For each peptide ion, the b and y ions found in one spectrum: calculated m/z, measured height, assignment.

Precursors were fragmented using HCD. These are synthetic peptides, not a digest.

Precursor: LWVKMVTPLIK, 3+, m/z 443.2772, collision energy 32
147.11 31 y1
187.14 17 y3(2+)
235.67 24 y4(2+)
260.20 41 y2
286.19 3 y5(2+)
300.17 41 b2
373.28 14 y3
399.24 8 b3
465.30 33 y8(2+)
470.33 100 y4
514.83 7 y9(2+)
571.38 32 y5
607.87 12 y10(2+)
658.37 11 b5
670.45 17 y6
757.44 10 b6
801.49 66 y7
858.49 2 b7
929.59 29 y8
955.54 4 b8
1028.65 4 y9
1068.63 1 b9

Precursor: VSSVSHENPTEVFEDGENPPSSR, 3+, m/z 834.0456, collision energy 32
175.12 7 y1
187.11 6 b2
223.62 3 y4(2+)
262.15 5 y2
272.15 19 y5(2+)
349.18 6 y3
420.70 2 b8(2+)
446.24 23 y4
519.75 4 b10(2+)
543.29 100 y5
584.27 12 b11(2+)
597.30 3 b6
633.80 3 b12(2+)
657.33 33 y6
726.34 12 b7
786.37 7 y7
840.38 30 b8
843.40 38 y8
922.40 3 b17(2+)
958.42 33 y9
1038.49 5 b10
1087.47 29 y10
1167.53 31 b11
1234.53 24 y11
1266.60 21 b12
1333.60 5 y12
1413.66 3 b13
1462.64 2 y13

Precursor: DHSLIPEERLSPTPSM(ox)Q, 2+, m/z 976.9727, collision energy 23
147.08 17 y1
253.09 25 b2
340.13 17 b3
453.21 42 b4
478.20 25 y4
566.29 100 b5
676.30 8 y6
903.94 33 b16(2+)
919.46 8 y16(2+)
1387.65 67 y12

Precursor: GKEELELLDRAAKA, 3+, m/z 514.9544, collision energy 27
186.12 35 b2
218.15 6 y2
258.67 5 y5(2+)
289.19 2 y3
315.17 10 b3
316.18 2 y6(2+)
343.67 2 b6(2+)
372.72 3 y7(2+)
429.26 10 y8(2+)
444.21 4 b4
493.79 11 y9(2+)
516.33 3 y5
550.33 15 y10(2+)
557.29 4 b5
592.32 2 b10(2+)
614.85 29 y11(2+)
627.84 4 b11(2+)
631.35 9 y6
663.36 18 b12(2+)
679.37 100 y12(2+)
686.34 8 b6
727.40 9 b13(2+)
744.44 9 y7
799.42 8 b7
857.52 6 y8
986.56 3 y9

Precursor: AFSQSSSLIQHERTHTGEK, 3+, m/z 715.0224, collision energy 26
219.11 22 b2
306.14 8 b3
521.24 2 b5
611.80 5 y10(2+)
668.34 5 y11(2+)
724.88 5 y12(2+)
768.40 12 y13(2+)
811.92 30 y14(2+)
855.43 70 y15(2+)
919.46 22 y16(2+)
962.98 100 y17(2+)

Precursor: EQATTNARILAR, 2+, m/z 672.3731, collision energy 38
175.12 100 y1
246.16 16 y2
258.11 50 b2
329.15 16 b3
350.23 4 y6(2+)
359.24 18 y3
407.26 6 y7(2+)
430.19 2 b4
457.78 7 y8(2+)
472.32 23 y4
508.30 10 y9(2+)
543.82 11 y10(2+)
607.85 61 y11(2+)
699.46 3 y6
813.51 5 y7
872.42 8 b8
914.55 4 y8
985.51 4 b9
1015.60 5 y9
1086.64 6 y10
1098.59 11 b10
1169.63 24 b11

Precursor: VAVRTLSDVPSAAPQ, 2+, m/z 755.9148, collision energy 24
147.08 3 y1
244.13 100 y2
315.17 9 y3
570.29 12 y6
598.84 1 b12(2+)
634.35 2 b13(2+)
842.47 3 b8
941.54 13 b9
1196.66 5 b12
1267.70 38 b13

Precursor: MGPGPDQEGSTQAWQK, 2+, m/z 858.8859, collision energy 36
147.11 35 y1
189.07 13 b2
275.17 60 y2
286.12 30 b3
343.14 21 b4
461.25 91 y3
532.29 67 y4
555.22 7 b6
660.35 21 y5
683.28 8 b7
687.82 20 y12(2+)
716.33 9 y13(2+)
761.39 28 y6
764.85 63 y14(2+)
793.37 15 y15(2+)
812.32 6 b8
848.43 24 y7
869.35 12 b9
905.45 100 y8
956.38 2 b10
1034.49 48 y9
1057.43 3 b11
1162.55 22 y10
1256.52 3 b13
1277.58 19 y11
1374.63 25 y12
1431.65 23 y13